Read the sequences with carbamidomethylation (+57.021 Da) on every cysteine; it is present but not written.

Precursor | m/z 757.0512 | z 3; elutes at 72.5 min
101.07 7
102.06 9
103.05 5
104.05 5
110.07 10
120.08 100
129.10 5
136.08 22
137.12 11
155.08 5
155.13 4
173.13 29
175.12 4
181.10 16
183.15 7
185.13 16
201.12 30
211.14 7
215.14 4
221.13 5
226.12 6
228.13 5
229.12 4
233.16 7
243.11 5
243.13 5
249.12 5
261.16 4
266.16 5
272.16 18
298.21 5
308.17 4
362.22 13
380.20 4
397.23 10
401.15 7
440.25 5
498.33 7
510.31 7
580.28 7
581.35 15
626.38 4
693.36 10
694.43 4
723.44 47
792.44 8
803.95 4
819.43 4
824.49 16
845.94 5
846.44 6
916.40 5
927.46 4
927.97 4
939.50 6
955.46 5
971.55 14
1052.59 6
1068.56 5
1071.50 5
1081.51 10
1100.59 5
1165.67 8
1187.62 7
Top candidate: SLAMSVTTSGFSEFTPQSILR[+10.0083] 0.99
Elemental formula: C93[13C]6H159N21[15N]4O33S
Matched intensity: 55%
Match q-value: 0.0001
From protein: Protein ELYS (AHCTF1, Q8WYP5)
Location: 1184-1204
Order not fixed by the main ion series: S1-L2, M4-F11, S18-I19
Peak identities:
  101.07 Q immonium
  102.06 E immonium
  104.05 M immonium
  120.08 F immonium
  173.13 a2
  185.13 y1
  201.12 b2
  221.13 FT-CO internal
  226.12 PQ internal
  249.12 FT internal
  272.16 b3
  298.21 y2
  362.22 y6 2+
  498.33 y4
  626.38 y5
  723.44 y6
  824.49 y7
  971.55 y8
  1100.59 y9
  1187.62 y10

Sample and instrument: Taxon: Homo sapiens. Sample details: strain: HEK293T; material: nuclear extract pull-down; extract: mononucleosome pull-down, in-gel digest; bait: H2AK119ub1 mononucleosome and unmodified H2A mononucleosome mixed. Digestion enzyme: trypsin. Precursors were fragmented using HCD; instrument: Q Exactive.